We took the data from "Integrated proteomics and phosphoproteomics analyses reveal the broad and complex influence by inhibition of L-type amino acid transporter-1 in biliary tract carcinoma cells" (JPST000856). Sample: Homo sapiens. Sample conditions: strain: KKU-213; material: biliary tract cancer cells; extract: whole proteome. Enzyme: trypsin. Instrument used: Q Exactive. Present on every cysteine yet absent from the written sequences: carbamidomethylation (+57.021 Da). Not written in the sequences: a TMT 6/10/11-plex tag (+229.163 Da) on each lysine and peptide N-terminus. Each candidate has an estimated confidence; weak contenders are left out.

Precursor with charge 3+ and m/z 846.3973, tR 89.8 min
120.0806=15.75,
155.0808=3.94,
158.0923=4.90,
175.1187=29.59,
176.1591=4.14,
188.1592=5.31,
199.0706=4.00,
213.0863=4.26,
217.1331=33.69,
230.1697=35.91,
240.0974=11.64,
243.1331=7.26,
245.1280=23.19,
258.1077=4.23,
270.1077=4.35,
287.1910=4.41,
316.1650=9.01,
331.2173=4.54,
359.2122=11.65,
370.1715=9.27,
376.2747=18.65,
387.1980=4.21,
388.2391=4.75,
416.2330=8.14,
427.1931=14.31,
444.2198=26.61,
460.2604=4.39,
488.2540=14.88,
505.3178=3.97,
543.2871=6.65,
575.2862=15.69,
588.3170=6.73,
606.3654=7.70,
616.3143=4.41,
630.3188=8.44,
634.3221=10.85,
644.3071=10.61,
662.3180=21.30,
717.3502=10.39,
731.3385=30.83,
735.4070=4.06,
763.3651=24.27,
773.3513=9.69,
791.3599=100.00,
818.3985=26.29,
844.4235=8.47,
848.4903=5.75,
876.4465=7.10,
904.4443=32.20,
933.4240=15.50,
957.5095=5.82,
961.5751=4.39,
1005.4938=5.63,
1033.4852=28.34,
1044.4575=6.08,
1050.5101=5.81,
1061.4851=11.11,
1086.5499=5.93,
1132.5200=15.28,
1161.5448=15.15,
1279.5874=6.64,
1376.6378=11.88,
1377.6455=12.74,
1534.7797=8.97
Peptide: EESSELEQPFAQDTSSVGPDR, 0.99
Molecular formula: C103[13C]4H166N27[15N]O43; Intensity explained: 82%; Stretches of unproven order: P19-D20
Fragment annotation: 120.0806 [imm(F)], 155.0808 [int. GP], 158.0923 [y1-NH3+], 175.1187 [y1+], 213.0863 [int. PD], 217.1331 [int. PF-CO], 230.1697 [cleaved tag], 240.0974 [int. EQ-H2O], 243.1331 [int. EL], 245.1280 [int. PF], 258.1077 [int. EQ], 270.1077 [int. GPD], 316.1650 [int. PFA], 331.2173 [a1+], 359.2122 [b1+], 370.1715 [y3-NH3+], 387.1980 [y3+], 427.1931 [y4-NH3+], 444.2198 [y4+], 460.2604 [a2+], 488.2540 [b2+], 543.2871 [y5+], 575.2862 [b3+], 630.3188 [y6+], 634.3221 [a4+], 644.3071 [b4-H2O+], 662.3180 [b4+], 717.3502 [y7+], 763.3651 [a5+], 773.3513 [b5-H2O+], 791.3599 [b5+], 818.3985 [y8+], 876.4465 [a6+], 904.4443 [b6+], 933.4240 [y9+], 1005.4938 [a7+], 1033.4852 [b7+], 1044.4575 [y10-NH3+], 1061.4851 [y10+], 1132.5200 [y11+], 1161.5448 [b8+], 1279.5874 [y12+], 1376.6378 [y13+], 1377.6455 [y13+ M+1]